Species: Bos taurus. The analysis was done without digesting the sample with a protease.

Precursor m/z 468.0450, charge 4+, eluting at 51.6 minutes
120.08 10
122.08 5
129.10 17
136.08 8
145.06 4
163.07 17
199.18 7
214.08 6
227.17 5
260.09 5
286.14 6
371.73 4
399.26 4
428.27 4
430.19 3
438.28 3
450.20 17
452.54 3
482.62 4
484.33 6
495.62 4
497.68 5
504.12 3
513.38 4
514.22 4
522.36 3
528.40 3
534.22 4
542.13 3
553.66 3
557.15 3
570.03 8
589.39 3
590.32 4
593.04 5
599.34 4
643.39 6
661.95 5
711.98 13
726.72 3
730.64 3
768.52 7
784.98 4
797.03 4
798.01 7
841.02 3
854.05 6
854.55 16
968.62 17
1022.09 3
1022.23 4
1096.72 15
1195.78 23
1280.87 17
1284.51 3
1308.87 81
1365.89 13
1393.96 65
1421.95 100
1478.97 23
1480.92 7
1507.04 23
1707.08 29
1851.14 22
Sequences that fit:
1) (+42.01)-TSRKKVLLKVIILGDSG, very strong, 99%
Chemical formula: C84H153N23O24
Theoretical neutral mass: 1868.1459 Da
Error: +2.7 ppm
Share of listed intensity explained: 60%
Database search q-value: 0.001
Species: Bos taurus
Order not fixed by the main ion series: T1-K5, L13-D15, S16-G17
Fragment ions:
145.06  y2-H2O
163.07  y2
199.18  internal-LL-CO
227.17  internal-LL
260.09  y3-H2O
286.14  internal-LGD
371.73  b6++
399.26  b10+++
428.27  b7++
430.19  y5-H2O
589.39  b10-H2O++
643.39  b5
854.05  b15++
854.55  y16-H2O++
968.62  b8
1096.72  b9
1195.78  b10
1280.87  a11
1308.87  b11
1393.96  a12
1421.95  b12
1707.08  b15